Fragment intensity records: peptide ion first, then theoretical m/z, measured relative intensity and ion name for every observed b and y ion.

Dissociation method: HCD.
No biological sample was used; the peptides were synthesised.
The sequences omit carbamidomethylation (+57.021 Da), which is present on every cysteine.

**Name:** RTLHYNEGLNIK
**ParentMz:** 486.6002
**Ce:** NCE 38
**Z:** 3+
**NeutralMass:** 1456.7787
# mass | Intensity | Annotation
147.113 | 27.0 | y1
254.653 | 27.0 | b4^2
258.156 | 8.0 | b2
260.197 | 10.0 | y2
336.185 | 7.0 | b5^2
371.240 | 63.0 | b3
374.240 | 11.0 | y3
393.206 | 31.0 | b6^2
457.728 | 20.0 | b7^2
486.238 | 87.0 | b8^2
487.324 | 3.0 | y4
508.299 | 100.0 | b4
542.780 | 7.0 | b9^2
544.345 | 11.0 | y5
599.802 | 5.0 | b10^2
671.362 | 13.0 | b5
673.388 | 8.0 | y6
785.405 | 4.0 | b6
787.431 | 11.0 | y7
914.448 | 3.0 | b7
950.494 | 3.0 | y8
971.469 | 12.0 | b8
1084.553 | 4.0 | b9
1198.596 | 4.0 | b10
END

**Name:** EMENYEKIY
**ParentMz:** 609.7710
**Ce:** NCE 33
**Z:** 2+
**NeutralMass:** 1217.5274
# mass | Intensity | Annotation
182.081 | 100.0 | y1
261.090 | 31.0 | b2
295.165 | 21.0 | y2
390.133 | 14.0 | b3
423.260 | 37.0 | y3
504.176 | 4.0 | b4
552.303 | 19.0 | y4
667.239 | 12.0 | b5
715.366 | 14.0 | y5
796.282 | 8.0 | b6
829.409 | 13.0 | y6
924.377 | 4.0 | b7
958.452 | 17.0 | y7
1037.461 | 8.0 | b8
END

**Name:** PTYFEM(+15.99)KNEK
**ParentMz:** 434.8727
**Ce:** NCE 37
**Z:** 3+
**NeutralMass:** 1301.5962
# mass | Intensity | Annotation
147.113 | 60.4 | y1
199.108 | 65.1 | b2
259.650 | 2.3 | y4^2
276.155 | 9.3 | y2
333.168 | 4.7 | y5^2
362.171 | 44.2 | b3
390.198 | 100.0 | y3
471.223 | 20.9 | y7^2
509.239 | 16.3 | b4
518.293 | 58.2 | y4
552.755 | 4.7 | y8^2
603.279 | 11.6 | y9^2
638.282 | 7.0 | b5
665.329 | 27.9 | y5
794.371 | 25.6 | y6
941.440 | 32.6 | y7
END